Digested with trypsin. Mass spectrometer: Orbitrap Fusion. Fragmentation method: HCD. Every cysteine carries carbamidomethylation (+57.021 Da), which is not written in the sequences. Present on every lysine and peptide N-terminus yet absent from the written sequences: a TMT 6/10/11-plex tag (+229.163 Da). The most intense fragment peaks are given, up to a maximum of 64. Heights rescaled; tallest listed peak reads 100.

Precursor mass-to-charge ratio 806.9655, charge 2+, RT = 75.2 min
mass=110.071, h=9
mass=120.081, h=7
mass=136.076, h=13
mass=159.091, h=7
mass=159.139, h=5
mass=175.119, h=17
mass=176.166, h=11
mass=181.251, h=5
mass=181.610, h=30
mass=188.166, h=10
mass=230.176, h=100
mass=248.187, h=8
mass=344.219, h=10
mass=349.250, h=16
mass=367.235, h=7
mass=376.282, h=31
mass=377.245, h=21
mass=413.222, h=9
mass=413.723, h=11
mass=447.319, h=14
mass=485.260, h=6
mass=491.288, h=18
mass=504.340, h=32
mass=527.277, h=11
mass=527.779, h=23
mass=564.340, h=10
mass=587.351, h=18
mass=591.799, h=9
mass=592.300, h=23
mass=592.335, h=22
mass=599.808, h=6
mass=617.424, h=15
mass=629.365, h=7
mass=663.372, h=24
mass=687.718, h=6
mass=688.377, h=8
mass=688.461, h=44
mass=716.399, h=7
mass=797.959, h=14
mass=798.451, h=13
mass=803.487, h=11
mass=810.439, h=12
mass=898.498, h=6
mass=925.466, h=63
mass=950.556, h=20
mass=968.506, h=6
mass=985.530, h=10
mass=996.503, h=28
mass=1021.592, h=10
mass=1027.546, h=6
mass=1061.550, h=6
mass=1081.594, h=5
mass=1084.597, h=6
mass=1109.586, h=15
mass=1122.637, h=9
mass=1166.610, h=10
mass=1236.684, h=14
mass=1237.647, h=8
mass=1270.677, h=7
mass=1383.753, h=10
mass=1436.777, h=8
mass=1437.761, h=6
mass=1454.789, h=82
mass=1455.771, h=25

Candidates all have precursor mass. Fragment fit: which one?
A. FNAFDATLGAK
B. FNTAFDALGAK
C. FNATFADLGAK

Choose B, FNTAFDALGAK.

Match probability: 99%
Identified fragments:
- b6, 925.466
- y5, 688.461
- y3, 504.340
- y1, 376.282
- b7, 996.503
- b4, 663.372
- b3, 592.335
- b1, 377.245
- y7, 950.556
- b2, 491.288
- a1, 349.250
- b8, 1109.586
- y4, 617.424
- precursor-H2O(2+), 797.959
- y10, 1236.684
- y2, 447.319
- precursor-NH3(2+), 798.451
- b5, 810.439
- y6, 803.487
- a3, 564.340
- y8, 1021.592
- b9, 1166.610
- y9, 1122.637
- b10, 1237.647
- imm(F), 120.081
- a7, 968.506
- a8, 1081.594